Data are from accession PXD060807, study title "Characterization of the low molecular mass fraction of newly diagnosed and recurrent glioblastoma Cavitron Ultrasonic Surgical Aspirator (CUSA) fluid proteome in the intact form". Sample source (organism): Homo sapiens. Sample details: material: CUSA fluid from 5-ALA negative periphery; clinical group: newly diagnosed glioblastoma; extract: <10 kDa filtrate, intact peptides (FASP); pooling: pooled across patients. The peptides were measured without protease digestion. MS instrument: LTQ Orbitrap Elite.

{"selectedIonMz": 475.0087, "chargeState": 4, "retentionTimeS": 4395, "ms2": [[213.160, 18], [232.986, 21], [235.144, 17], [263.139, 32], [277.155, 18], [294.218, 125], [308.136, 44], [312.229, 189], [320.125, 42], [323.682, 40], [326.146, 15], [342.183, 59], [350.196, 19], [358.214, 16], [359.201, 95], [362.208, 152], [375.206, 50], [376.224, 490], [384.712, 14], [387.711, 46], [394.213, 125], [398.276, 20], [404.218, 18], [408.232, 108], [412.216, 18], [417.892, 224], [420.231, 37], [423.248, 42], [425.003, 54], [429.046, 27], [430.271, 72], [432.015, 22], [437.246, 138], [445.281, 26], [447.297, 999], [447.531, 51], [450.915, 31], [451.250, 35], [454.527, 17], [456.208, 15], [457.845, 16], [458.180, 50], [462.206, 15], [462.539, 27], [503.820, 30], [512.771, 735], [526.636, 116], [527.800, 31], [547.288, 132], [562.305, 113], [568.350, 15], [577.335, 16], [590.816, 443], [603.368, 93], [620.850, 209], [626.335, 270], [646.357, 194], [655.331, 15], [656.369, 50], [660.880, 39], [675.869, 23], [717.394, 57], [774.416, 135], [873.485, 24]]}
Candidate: DKGVFVAGYESLKKNEI - high
Formula: C86H137N21O27
Calculated monoisotopic mass: 1895.9993 Da
Measured neutral mass: 1896.006 Da
Annotated peaks: 562.305 (y9++), 375.206 (y9+++), 590.816 (y10++), 394.213 (y10+++), 626.335 (y11++), 417.892 (y11+++), 675.869 (y12++), 450.915 (y12+++), 547.288 (b5), 646.357 (b6), 323.682 (b6++), 717.394 (b7), 359.201 (b7++), 774.416 (b8), 387.711 (b8++), 350.196 (b7-H2O++), 451.250 (y12+++ isotope)